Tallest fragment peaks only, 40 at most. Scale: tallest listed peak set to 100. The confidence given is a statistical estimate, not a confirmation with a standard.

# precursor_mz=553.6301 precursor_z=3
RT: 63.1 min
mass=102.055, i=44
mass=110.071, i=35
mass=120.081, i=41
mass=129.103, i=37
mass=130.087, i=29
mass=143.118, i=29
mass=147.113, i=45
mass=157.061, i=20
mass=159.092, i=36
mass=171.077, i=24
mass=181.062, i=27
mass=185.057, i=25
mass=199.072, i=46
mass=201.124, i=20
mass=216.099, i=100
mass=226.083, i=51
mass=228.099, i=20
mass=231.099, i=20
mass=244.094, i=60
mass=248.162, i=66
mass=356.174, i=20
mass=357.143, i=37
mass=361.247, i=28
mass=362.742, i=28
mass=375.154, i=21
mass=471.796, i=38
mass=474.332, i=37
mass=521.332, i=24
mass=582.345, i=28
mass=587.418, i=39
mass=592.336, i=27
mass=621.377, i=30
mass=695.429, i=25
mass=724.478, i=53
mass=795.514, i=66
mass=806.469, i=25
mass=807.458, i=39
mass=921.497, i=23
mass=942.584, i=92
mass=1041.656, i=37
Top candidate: NESGTEVFAHLLLTK, probability 0.99
Modifications: none | Molecular formula: C74H119N19O24 | Calculated mass: 1657.8675 Da | Mass error: +0.6 ppm | Matched intensity: 68% | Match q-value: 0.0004 | Source protein: Alpha-1-acid glycoprotein (ORM1, A0A6J2EPK7) | Neutral mass: 1657.868 Da | Residues whose order the peaks leave open: N1-E2, S3-E6
Fragment assignments: 147.11 (y1); 248.16 (y2); 361.25 (y3); 474.33 (y4); 587.42 (y5); 724.48 (y6); 362.74 (y6^2); 795.51 (y7); 942.58 (y8); 471.80 (y8^2); 1041.66 (y9); 521.33 (y9^2); 244.09 (b2); 129.10 (y1-H2O); 130.09 (y1-NH3); 226.08 (b2-H2O); 216.10 (a2); 231.10 (int. TE); 356.17 (int. FAH); 375.15 (int. ESGT); 102.06 (immonium E); 110.07 (immonium H); 120.08 (immonium F)

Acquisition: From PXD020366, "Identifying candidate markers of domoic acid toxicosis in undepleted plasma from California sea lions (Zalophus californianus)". Species: Zalophus californianus. Plasma diluted, reduced (DTT), alkylated (chloroacetamide), LysC/trypsin digested, C18 spin-column cleanup; nanoLC C18 65 min gradient on Orbitrap Fusion Lumos, positive mode, data-dependent HCD, high-resolution MS1 and MS2, label-free MS1 quantification. Sample details: material: plasma, undepleted. The proteins were cleaved with trypsin. The peptides were measured on Orbitrap Fusion Lumos.